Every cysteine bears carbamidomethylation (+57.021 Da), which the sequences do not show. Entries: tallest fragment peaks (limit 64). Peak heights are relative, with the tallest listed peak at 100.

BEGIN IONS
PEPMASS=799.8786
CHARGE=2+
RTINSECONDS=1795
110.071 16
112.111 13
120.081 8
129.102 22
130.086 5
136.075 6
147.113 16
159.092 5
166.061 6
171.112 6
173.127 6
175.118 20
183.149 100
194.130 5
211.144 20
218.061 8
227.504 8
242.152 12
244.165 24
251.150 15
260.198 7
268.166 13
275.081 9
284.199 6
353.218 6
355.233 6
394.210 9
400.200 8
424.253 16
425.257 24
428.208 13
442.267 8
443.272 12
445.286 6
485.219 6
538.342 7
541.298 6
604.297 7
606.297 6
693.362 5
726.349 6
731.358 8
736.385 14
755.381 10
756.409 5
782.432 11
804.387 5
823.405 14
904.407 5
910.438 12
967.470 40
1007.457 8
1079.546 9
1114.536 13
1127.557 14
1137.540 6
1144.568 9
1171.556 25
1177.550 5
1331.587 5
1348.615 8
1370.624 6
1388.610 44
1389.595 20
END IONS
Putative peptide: [Delta:H(2)C(2)]-AIGCGFGSSGGSSSTIK (0.65)
Neutral mass: 1597.743 Da
Ions assigned:
F immonium	120.081
y1-H2O	129.102
y1-NH3	130.086
y1	147.113
IG internal	171.112
a2	183.149
b2	211.144
GC internal	218.061
y2	260.198
b3	268.166
GCG internal	275.081
b5	485.219
y8	736.385
y9	823.405
y10	910.438
y11	967.470
y12	1114.536
y13	1171.556
y14	1331.587
y15	1388.610

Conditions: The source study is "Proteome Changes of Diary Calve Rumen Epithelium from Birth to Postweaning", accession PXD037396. Species sampled: Bos taurus. Recorded for this sample: strain: Holstein; material: rumen epithelium. The protease here was trypsin. Spectra were recorded on Q Exactive HF using HCD fragmentation.